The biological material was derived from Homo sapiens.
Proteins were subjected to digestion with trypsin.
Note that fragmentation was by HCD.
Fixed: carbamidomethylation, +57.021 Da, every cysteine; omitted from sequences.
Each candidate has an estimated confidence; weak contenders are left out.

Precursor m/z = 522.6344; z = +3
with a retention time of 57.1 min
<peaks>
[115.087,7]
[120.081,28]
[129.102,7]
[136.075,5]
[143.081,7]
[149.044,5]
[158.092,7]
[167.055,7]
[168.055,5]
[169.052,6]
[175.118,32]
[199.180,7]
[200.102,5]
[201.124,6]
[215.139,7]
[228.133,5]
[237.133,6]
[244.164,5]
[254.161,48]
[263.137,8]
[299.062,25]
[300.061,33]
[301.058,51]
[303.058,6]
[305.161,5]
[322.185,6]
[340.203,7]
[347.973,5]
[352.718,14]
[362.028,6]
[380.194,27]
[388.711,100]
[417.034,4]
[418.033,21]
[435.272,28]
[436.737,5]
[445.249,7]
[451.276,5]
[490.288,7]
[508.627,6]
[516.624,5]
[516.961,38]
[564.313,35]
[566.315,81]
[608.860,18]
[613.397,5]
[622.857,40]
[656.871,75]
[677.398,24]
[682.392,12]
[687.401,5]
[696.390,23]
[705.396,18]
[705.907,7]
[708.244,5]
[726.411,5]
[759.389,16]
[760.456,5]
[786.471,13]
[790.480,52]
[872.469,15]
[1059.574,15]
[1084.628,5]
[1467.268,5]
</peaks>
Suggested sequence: PRPRPGDLIEIFR
Certainty: 0.99
Molecular formula: C71H116N22O18
Calculated mass: 1564.8838 Da
Precursor error: -1.5 ppm
Matched intensity: 66%
From protein: Phospholipase A and acyltransferase 5 (PLAAT5, Q96KN8)
Location: 128-140
Species: Homo sapiens
Order not shown by the fragments: P1-R2, P3-R4, P5-D7
What each peak is: 175.118 is y1; 322.185 is y2; 435.272 is y3; 564.313 is y4; 677.398 is y5; 790.480 is y6; 1059.574 is y9; 656.871 is y11++; 254.161 is b2; 388.711 is b7++; 445.249 is b8++; 566.315 is b10++; 622.857 is b11++; 696.390 is b12++; 158.092 is y1-NH3; 305.161 is y2-NH3; 726.411 is y12-NH3++; 237.133 is b2-NH3; 490.288 is b4-NH3; 759.389 is b7-NH3; 380.194 is b7-NH3++; 872.469 is b8-NH3; 436.737 is b8-NH3++; 516.961 is parent-NH3+++; 120.081 is imm(F)